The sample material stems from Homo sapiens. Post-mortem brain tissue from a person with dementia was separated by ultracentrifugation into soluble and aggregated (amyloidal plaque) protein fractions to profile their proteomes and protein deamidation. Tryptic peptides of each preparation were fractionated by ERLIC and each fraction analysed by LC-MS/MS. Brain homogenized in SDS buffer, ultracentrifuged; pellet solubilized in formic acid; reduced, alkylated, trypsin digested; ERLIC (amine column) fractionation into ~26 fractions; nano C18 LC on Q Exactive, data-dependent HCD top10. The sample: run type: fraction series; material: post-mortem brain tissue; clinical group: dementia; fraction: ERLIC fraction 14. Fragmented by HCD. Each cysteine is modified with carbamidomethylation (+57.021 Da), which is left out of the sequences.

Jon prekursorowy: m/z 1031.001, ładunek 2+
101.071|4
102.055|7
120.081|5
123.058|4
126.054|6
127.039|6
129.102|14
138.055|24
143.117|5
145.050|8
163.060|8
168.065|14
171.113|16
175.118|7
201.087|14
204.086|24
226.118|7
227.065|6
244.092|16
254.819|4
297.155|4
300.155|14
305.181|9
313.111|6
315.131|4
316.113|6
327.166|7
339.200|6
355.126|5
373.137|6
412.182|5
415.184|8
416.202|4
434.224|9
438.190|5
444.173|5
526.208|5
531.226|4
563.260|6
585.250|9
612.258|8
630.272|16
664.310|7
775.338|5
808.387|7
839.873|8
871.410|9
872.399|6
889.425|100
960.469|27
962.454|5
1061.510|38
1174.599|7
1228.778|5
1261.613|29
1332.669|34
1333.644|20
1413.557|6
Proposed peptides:
1) VAEDQSVASLTAPQTEETGK: near certain
Mods: none; Elemental formula: C85H141N23O36; Theoretical neutral mass: 2059.9910 Da; Intensity explained: 69%; Cleavages seen: 14 of 19; Protein: Microtubule-associated protein 1A (MAP1A, P78559); Position in protein: 845-864; Taxon: Homo sapiens; Precursor neutral mass: 2059.987 Da
Identified fragments: 101.071 -> imm(Q), 102.055 -> imm(E), 129.102 -> y1-H2O, 143.117 -> a2, 171.113 -> b2, 201.087 -> int AE, 226.118 -> int PQ, 244.092 -> int DQ, 297.155 -> int APQ, 300.155 -> b3, 305.181 -> y3, 316.113 -> int AED, 327.166 -> int PQT, 355.126 -> int EDQ-H2O, 373.137 -> int EDQ, 415.184 -> b4, 434.224 -> y4, 444.173 -> int AEDQ, 526.208 -> b5-NH3, 563.260 -> y5, 585.250 -> int PQTEE, 612.258 -> b6-H2O, 630.272 -> b6, 664.310 -> y6, 775.338 -> y7-NH3, 871.410 -> y8-H2O, 872.399 -> y8-NH3, 889.425 -> y8, 960.469 -> y9, 1061.510 -> y10, 1174.599 -> y11, 1261.613 -> y12, 1332.669 -> y13